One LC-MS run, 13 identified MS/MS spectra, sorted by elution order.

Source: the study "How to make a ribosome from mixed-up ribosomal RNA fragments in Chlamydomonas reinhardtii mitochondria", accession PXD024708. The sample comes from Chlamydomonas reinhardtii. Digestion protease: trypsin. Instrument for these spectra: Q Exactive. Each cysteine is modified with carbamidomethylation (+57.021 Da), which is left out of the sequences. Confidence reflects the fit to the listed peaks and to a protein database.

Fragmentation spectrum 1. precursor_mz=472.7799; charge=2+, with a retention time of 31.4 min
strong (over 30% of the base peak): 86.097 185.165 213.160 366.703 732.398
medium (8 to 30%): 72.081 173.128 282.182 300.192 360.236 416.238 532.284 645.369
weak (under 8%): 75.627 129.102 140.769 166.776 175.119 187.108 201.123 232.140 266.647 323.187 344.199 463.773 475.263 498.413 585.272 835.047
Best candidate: LVSIGDKGR, probability 99%
Monoisotopic mass: 943.5451 Da; Taxon: Chlamydomonas reinhardtii
Fragment ions: y1 +R 175.119 | y2 +G 232.140 | y3 +K 360.236 | y4 +D 475.263 | y5 +G 532.284 | y5(2+) 266.647 | y6 +I 645.369 | y6(2+) 323.187 | y7 +S 732.398 | y7(2+) 366.703 | y8(2+) +V 416.238 | b2 +LV 213.160 | b3 +S 300.192 | b3-H2O 282.182 | a2 185.165 | p-H2O(2+) 463.773 | SI-CO internal 173.128 | VS internal 187.108 | SI internal 201.123 | imm(V) 72.081 | imm(L/I) 86.097

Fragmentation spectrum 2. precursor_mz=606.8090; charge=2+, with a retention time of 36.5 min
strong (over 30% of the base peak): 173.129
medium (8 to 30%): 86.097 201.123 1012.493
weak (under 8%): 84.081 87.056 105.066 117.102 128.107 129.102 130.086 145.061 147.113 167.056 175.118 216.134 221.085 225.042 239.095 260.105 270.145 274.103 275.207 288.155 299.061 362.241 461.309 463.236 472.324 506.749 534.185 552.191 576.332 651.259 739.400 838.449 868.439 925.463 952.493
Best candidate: SISGEYDVSKK, probability 99%
Monoisotopic mass: 1211.6034 Da
Fragment ions: y1 +K 147.113 | y2 +K 275.207 | y3 +S 362.241 | y4 +V 461.309 | y5 +D 576.332 | y6 +Y 739.400 | y7 +E 868.439 | y8 +G 925.463 | y8(2+) 463.236 | y9 +S 1012.493 | y9(2+) 506.749 | b2 +SI 201.123 | b3 +S 288.155 | y1-H2O 129.102 | y1-NH3 130.086 | b3-H2O 270.145 | a2 173.129 | SG internal 145.061 | SK internal 216.134 | SGE internal 274.103 | imm(K-NH3) 84.081 | imm(L/I) 86.097

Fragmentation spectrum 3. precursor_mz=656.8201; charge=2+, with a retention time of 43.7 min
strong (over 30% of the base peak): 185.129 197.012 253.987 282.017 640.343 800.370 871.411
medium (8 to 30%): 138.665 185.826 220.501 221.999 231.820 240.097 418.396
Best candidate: IAEQACPPEAAR, probability 90%
Monoisotopic mass: 1311.6241 Da; Taxon: Chlamydomonas reinhardtii
Fragment ions: y6 640.343 | y7 +C 800.370 | y8 +A 871.411 | b2 +IA 185.129

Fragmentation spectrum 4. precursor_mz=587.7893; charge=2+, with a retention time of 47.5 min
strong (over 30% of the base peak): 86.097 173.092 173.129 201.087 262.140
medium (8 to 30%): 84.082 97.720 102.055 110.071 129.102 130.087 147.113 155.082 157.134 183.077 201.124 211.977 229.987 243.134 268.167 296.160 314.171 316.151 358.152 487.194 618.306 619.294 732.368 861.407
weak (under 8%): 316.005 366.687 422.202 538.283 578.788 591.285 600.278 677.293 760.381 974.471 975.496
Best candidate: EAIEGHYIDK, probability 99%
Monoisotopic mass: 1173.5666 Da; Taxon: Chlamydomonas reinhardtii
Fragment ions: y1 +K 147.113 | y2 +D 262.140 | y4 +YI 538.283 | y6 +GH 732.368 | y6(2+) 366.687 | y7 +E 861.407 | b2 +EA 201.087 | b3 +I 314.171 | y1-H2O 129.102 | y1-NH3 130.087 | y7-H2O(2+) 422.202 | b2-H2O 183.077 | b3-H2O 296.160 | a1 102.055 | a2 173.092 | p-H2O(2+) 578.788 | IE internal 243.134 | GHY internal 358.152 | EGHY internal 487.194 | imm(K-NH3) 84.082 | imm(L/I) 86.097 | imm(H) 110.071

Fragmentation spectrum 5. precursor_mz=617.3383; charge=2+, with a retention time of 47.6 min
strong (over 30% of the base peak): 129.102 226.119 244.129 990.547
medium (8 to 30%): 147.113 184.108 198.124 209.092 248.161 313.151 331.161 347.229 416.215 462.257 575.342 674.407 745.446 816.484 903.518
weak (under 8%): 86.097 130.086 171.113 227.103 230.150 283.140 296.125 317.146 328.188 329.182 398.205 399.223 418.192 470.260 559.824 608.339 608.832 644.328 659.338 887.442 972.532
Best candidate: DKSSAAVIDVTK, probability 99%
Monoisotopic mass: 1232.6612 Da; Taxon: Chlamydomonas reinhardtii
Fragment ions: y1 +K 147.113 | y2 +T 248.161 | y3 +V 347.229 | y4 +D 462.257 | y5 +I 575.342 | y6 +V 674.407 | y7 +A 745.446 | y8 +A 816.484 | y9 +S 903.518 | y10 +S 990.547 | y11(2+) +K 559.824 | b2 +DK 244.129 | b3 +S 331.161 | b4 +S 418.192 | b7 +AAV 659.338 | b9 +ID 887.442 | y1-H2O 129.102 | y1-NH3 130.086 | y2-H2O 230.150 | y10-H2O 972.532 | b2-H2O 226.119 | b2-NH3 227.103 | b3-H2O 313.151 | p-H2O(2+) 608.339 | AV internal 171.113 | SSAA internal 317.146 | VID internal 328.188 | SAAV internal 329.182 | AVID internal 399.223 | imm(L/I) 86.097

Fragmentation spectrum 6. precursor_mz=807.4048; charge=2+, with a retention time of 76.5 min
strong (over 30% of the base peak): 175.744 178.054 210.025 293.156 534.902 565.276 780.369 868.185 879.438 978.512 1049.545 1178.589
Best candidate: LGQHEAVVSAFEGNR, probability 90%
Monoisotopic mass: 1612.7958 Da; Taxon: Chlamydomonas reinhardtii
Fragment ions: y7 780.369 | y8 +V 879.438 | y9 +V 978.512 | y10 +A 1049.545 | y11 +E 1178.589 | b5 565.276

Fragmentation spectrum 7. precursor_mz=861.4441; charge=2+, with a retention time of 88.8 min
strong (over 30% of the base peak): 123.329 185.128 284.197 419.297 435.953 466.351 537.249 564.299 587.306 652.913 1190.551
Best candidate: ALVFTIDCSKPVEDK, probability 90%
Monoisotopic mass: 1720.8706 Da; Taxon: Chlamydomonas reinhardtii
Fragment ions: y5 587.306 | y10 1190.551 | b2 +AL 185.128 | b3 +V 284.197

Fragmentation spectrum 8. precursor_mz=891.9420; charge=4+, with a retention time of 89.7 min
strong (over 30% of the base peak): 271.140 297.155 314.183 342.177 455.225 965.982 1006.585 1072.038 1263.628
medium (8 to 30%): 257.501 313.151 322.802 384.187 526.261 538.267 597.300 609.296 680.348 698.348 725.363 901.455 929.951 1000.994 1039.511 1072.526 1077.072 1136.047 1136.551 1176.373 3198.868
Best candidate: GAAAAPSAGAATAAPSAGAAAAAGTEGEYTDIPHSQIRR, probability 90%
Monoisotopic mass: 3563.7353 Da; Taxon: Chlamydomonas reinhardtii
Fragment ions: y8 1006.585 | y15(2+) 901.455 | y16(2+) +G 929.951 | y18(2+) +AA 1000.994 | y20(2+) +AA 1072.038 | y22(2+) +GA 1136.047 | y25(2+) +PSA 1263.628 | b4 271.140 | b5 +A 342.177 | b7 +PS 526.261 | b8 +A 597.300 | b10 +GA 725.363 | b14 1039.511 | b15 +P 1136.551 | a5 314.183 | PSAG internal 313.151 | PSAGA internal 384.187 | PSAGAA internal 455.225

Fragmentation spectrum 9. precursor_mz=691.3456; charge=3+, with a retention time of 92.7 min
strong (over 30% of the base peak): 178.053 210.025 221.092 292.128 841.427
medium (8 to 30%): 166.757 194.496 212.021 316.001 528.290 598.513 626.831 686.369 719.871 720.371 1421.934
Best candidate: YGAVGWWSRPAGQQPAANR, probability 90%
Monoisotopic mass: 2071.0136 Da; Taxon: Chlamydomonas reinhardtii
Fragment ions: y5 528.290 | y8 +GQQ 841.427 | y12(2+) 626.831 | y13(2+) +W 719.871 | b2 +YG 221.092 | b3 +A 292.128 | y13(2+) M+1 720.371

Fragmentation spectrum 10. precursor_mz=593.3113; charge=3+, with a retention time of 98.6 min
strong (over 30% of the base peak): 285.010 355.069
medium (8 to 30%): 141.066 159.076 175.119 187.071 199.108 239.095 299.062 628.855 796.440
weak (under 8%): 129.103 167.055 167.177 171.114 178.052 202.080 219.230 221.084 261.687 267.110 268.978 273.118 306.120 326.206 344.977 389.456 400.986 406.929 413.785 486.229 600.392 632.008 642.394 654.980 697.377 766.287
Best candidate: ADPTHEGEDLLAVVRR, probability 90%
Monoisotopic mass: 1776.9119 Da; Taxon: Chlamydomonas reinhardtii
Fragment ions: y1 +R 175.119 | y5 600.392 | y7(2+) +LL 413.785 | y11(2+) 628.855 | y12(2+) +H 697.377 | y14(2+) +PT 796.440 | b2 +AD 187.071 | a2 159.076

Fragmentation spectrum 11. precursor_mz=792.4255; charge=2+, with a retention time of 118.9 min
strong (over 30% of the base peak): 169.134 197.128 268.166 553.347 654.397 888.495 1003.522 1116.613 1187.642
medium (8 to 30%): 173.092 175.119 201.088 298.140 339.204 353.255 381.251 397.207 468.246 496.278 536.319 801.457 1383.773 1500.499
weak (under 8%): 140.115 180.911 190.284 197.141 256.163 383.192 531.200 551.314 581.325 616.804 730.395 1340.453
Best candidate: AEPVALDSFTPPLAR, probability 99%
Monoisotopic mass: 1582.8355 Da; Taxon: Chlamydomonas reinhardtii
Fragment ions: y1 +R 175.119 | y5 553.347 | y6 +T 654.397 | y7 +F 801.457 | y8 +S 888.495 | y9 +D 1003.522 | y10 +L 1116.613 | y11 +A 1187.642 | y13 +PV 1383.773 | b2 +AE 201.088 | b3 +P 298.140 | b4 +V 397.207 | b5 +A 468.246 | b6 +L 581.325 | y5-NH3 536.319 | a2 173.092 | PV-CO internal 169.134 | PV internal 197.128 | PVA internal 268.166 | PVAL internal 381.251 | PVALD internal 496.278

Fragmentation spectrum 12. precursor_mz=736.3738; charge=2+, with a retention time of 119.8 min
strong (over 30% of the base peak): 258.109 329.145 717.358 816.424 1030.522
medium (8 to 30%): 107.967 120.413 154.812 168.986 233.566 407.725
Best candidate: DAAALDVVAEAAEAR, probability 90%
Monoisotopic mass: 1470.7314 Da; Taxon: Chlamydomonas reinhardtii
Fragment ions: y7 717.358 | y8 +V 816.424 | y10 +DV 1030.522 | b3 +DAA 258.109 | b4 +A 329.145

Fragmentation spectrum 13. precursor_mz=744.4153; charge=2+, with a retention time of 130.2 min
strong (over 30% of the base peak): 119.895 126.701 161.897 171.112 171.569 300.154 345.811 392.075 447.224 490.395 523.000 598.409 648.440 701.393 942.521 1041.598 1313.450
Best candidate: VAEFVQLGLLDAGR, probability 90%
Monoisotopic mass: 1486.8144 Da; Taxon: Chlamydomonas reinhardtii
Fragment ions: y7 701.393 | y9 +QL 942.521 | y10 +V 1041.598 | b2 +VA 171.112 | b3 +E 300.154 | b4 +F 447.224